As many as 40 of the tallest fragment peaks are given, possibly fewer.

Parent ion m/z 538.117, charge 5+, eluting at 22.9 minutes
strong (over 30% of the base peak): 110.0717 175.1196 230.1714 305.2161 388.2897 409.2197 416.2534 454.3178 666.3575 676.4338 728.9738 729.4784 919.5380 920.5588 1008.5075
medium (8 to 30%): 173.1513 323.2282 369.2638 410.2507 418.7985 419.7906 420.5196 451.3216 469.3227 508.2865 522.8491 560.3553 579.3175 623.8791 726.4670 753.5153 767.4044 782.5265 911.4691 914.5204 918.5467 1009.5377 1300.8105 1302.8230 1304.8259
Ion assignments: 175.12 y1, 409.22 y3, 508.29 y4, 579.32 y5, 666.36 y6, 767.40 y7, 911.47 y9, 1008.51 y10, 369.26 b1(2+), 418.80 b2(2+), 454.32 b3(2+), 522.85 b4(2+), 623.88 b6(2+), 416.25 b6(3+), 560.36 b7(3+), 110.07 imm. H, 305.22 cleaved tag
Best match: [TMTpro]-K[TMTpro]VAHSDK[TMTpro]PGSTSAVSFR
Confidence in the match: 99%
Other contenders: n/a
Modifications: a TMTpro tag on the N-terminus, a TMTpro tag on K1 and a TMTpro tag on K7
Molecular formula: C100[13C]21H199N27[15N]6O34
Calculated mass: 2685.5384 Da
Matched intensity: 50%
Backbone bonds with an ion: 13 of 16
Protein match: Vesicle-associated membrane protein-associated protein A (Vapa, Q9WV55)
Species: Mus musculus
Order taken from the database: S5-D6, G9-S10, S15-F16

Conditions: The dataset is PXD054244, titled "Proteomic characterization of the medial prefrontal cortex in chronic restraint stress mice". The sample was obtained from Mus musculus. The sample: material: medial prefrontal cortex. Cleaved with trypsin. The instrument was Orbitrap Fusion Lumos.